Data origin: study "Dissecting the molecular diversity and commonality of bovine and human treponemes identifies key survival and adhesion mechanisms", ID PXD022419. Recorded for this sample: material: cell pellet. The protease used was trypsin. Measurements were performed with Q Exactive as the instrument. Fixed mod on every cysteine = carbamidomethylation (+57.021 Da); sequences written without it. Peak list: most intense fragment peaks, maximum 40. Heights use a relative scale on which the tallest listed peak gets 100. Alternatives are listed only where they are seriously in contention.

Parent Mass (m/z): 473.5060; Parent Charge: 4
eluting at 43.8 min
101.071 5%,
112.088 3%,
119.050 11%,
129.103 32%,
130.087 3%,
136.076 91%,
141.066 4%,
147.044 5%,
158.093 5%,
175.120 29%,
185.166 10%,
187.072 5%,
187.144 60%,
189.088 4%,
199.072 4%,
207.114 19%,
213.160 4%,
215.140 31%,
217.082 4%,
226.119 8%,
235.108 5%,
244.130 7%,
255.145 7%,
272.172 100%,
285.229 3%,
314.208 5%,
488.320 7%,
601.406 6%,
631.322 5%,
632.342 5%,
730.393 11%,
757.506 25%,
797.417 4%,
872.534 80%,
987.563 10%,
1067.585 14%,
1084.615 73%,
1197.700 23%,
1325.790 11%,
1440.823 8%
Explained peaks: [(112.088, "immonium R-NH3"), (136.076, "immonium Y"), (158.093, "y(1)-NH3+"), (175.120, "y(1)+"), (187.072, "int(AD)"), (189.088, "int(DT-CO)"), (199.072, "int(DT-H2O)"), (207.114, "a(2)+"), (217.082, "int(DT)"), (235.108, "b(2)+"), (244.130, "int(DK)"), (314.208, "int(ISL)"), (488.320, "y(4)+"), (601.406, "y(5)+"), (757.506, "y(6)+"), (872.534, "y(7)+"), (987.563, "y(8)+"), (1067.585, "y(9)-NH3+"), (1084.615, "y(9)+"), (1197.700, "y(10)+"), (1325.790, "y(11)+"), (1440.823, "y(12)+")]
Leading candidate: YADTDKIPDDRISLIR
Conf.: secure
Mods: none; Formula: C82H135N23O28; Calculated mass: 1889.9847 Da; Error: +5.4 ppm; Intensity explained: 59%; Backbone bonds with an ion: 11 of 15; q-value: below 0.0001; Source protein: Aminotransferase class I/II-fold pyridoxal phosphate-dependent enzyme (FUT82_05765, A0AAE6IUN4); Location: 355-370; Residues the ladder does not order: Y1-A2, D3-T4, S13-I15